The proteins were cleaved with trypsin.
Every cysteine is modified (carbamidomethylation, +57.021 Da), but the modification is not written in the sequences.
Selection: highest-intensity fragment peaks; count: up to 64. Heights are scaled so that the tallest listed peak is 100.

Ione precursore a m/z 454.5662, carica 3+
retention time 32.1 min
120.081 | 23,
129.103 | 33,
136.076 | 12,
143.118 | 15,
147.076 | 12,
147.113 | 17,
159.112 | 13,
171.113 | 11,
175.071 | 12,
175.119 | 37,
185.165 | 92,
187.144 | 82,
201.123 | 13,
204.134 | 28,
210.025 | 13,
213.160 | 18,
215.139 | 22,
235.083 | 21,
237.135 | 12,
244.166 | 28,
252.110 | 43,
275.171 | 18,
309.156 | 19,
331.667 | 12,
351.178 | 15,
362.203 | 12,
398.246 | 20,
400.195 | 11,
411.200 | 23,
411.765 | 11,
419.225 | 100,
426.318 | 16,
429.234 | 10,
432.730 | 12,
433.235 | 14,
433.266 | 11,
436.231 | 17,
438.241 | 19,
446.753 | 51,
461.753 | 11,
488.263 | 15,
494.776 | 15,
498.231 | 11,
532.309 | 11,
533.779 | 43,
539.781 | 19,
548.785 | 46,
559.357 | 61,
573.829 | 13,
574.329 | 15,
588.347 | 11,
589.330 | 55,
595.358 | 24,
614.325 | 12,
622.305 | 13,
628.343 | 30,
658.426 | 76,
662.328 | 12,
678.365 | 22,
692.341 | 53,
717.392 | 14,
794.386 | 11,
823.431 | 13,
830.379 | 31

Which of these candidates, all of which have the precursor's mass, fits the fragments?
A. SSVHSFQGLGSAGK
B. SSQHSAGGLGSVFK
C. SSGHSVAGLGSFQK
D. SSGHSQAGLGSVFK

A. Matched b and y ions: 13 for A, 3 for B, 3 for C and 2 for D.

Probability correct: 99%
Fragment matches: 120.081 imm(F), 129.103 y(1)-H2O, 147.076 a(2), 147.113 y(1), 175.071 b(2), 204.134 y(2), 275.171 y(3), 362.203 y(4), 411.200 b(4), 419.225 y(5), 432.730 y(9)^2+, 498.231 b(5), 532.309 y(6), 589.330 y(7), 717.392 y(8), 830.379 b(8)